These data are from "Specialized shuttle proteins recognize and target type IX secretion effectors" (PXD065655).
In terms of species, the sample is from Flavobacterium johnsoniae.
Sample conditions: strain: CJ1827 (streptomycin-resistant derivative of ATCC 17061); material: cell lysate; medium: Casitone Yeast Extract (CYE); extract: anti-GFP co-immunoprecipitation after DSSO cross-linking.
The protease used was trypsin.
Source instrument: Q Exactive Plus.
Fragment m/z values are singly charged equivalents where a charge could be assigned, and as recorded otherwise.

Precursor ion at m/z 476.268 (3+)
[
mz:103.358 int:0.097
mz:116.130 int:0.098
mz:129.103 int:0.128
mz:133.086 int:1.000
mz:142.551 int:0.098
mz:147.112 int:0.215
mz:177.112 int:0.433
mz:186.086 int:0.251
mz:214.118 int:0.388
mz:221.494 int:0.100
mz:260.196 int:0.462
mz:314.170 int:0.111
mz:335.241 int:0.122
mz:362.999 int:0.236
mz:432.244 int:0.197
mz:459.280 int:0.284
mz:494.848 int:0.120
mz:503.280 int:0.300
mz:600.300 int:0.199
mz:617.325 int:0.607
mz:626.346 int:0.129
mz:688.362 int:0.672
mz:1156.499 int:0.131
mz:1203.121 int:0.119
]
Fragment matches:
147.112 y1 +K
260.196 y2 +I
432.244 y4 +GD
503.280 y5 +A
617.325 y6 +N
688.362 y7 +A
214.118 b2 +VN
626.346 b6
129.103 y1-H2O
600.300 y6-NH3
186.086 int(AN)
314.170 int(LEA)
Leading candidate: VNVLEAIANAGDIK
Chance of being right: 0.99
Modifications: none; Molecular formula: C62H107N17O21; Explained intensity: 56%; Protein: Wza (wza, A5FN23); Location: 167-180; Organism: Flavobacterium johnsoniae